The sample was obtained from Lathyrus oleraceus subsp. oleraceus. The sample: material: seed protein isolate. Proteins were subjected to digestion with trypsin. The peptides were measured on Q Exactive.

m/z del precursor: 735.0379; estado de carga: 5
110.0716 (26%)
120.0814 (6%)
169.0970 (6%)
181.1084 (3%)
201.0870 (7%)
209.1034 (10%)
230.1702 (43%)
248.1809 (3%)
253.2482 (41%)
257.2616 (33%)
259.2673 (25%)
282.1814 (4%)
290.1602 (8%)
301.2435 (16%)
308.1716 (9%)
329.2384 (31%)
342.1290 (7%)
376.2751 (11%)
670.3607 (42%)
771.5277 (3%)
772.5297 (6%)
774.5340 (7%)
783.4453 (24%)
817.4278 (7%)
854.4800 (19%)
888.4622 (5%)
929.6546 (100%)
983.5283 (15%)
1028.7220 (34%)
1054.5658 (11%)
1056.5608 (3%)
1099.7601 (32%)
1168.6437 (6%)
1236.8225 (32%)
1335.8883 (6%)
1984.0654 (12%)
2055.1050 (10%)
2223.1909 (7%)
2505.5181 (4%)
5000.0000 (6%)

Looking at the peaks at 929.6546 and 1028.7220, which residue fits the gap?
The spacing comes out at 99.0674. That corresponds to valine (V), residue mass 99.0684.

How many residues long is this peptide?
Residues: 26.

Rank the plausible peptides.
[TMT6plex]-VPEDLAEAITDNK[TMT6plex]EAPAIVHAVPVK[TMT6plex]K[TMT6plex] (0.99)

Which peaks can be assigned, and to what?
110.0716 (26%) [imm(H)]
120.0814 (6%) [unknown]
169.0970 (6%) [internal AP]
181.1084 (3%) [internal HA-CO]
201.0870 (7%) [internal AE]
209.1034 (10%) [internal HA]
230.1702 (43%) [whole tag]
248.1809 (3%) [unknown]
253.2482 (41%) [unknown]
257.2616 (33%) [unknown]
259.2673 (25%) [unknown]
282.1814 (4%) [internal PAI]
290.1602 (8%) [unknown]
301.2435 (16%) [a1]
308.1716 (9%) [internal VHA]
329.2384 (31%) [b1]
342.1290 (7%) [internal PED]
376.2751 (11%) [y1]
670.3607 (42%) [b4]
771.5277 (3%) [unknown]
772.5297 (6%) [unknown]
774.5340 (7%) [unknown]
783.4453 (24%) [b5]
817.4278 (7%) [unknown]
854.4800 (19%) [b6]
888.4622 (5%) [unknown]
929.6546 (100%) [y4]
983.5283 (15%) [b7]
1028.7220 (34%) [y5]
1054.5658 (11%) [b8]
1056.5608 (3%) [unknown]
1099.7601 (32%) [y6]
1168.6437 (6%) [b18^2]
1236.8225 (32%) [y7]
1335.8883 (6%) [y8]
1984.0654 (12%) [b14]
2055.1050 (10%) [b15]
2223.1909 (7%) [b17]
2505.5181 (4%) [unknown]
5000.0000 (6%) [unknown]